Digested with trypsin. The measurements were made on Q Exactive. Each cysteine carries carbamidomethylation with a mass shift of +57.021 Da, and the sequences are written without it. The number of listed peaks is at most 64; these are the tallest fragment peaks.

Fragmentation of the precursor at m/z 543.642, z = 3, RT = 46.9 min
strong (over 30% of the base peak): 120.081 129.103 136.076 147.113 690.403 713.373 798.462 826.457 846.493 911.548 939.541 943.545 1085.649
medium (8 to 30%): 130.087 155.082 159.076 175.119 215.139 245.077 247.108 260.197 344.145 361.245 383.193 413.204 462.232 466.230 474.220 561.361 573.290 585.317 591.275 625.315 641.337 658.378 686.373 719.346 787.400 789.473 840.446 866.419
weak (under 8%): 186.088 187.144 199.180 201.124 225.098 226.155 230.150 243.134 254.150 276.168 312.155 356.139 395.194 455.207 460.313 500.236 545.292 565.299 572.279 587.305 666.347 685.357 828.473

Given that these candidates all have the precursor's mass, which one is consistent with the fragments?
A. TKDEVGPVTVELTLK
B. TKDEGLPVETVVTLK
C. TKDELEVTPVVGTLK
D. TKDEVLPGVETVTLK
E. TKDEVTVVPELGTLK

D - TKDEVLPGVETVTLK. Matched b and y ion counts: 7 for A, 10 for B, 7 for C, 14 for D and 7 for E.

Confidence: 99%
Peaks accounted for:
- 943.55: y9
- 846.49: y8
- 129.10: y1-H2O
- 147.11: y1
- 690.40: y6
- 573.29: b5
- 130.09: y1-NH3
- 686.37: b6
- 561.36: y5
- 260.20: y2
- 344.15: int. DEV
- 361.25: y3
- 789.47: y7
- 840.45: b8
- 383.19: int. PGVE
- 658.38: a6
- 474.22: b4
- 254.15: int. PGV
- 545.29: a5
- 460.31: y4
- 230.15: b2
Looks chimeric with: HSVIGMHFFNPADR (3+), giving y1 175.12, b2 225.10, y5 572.28, b6 625.32, y6 719.35, y7 866.42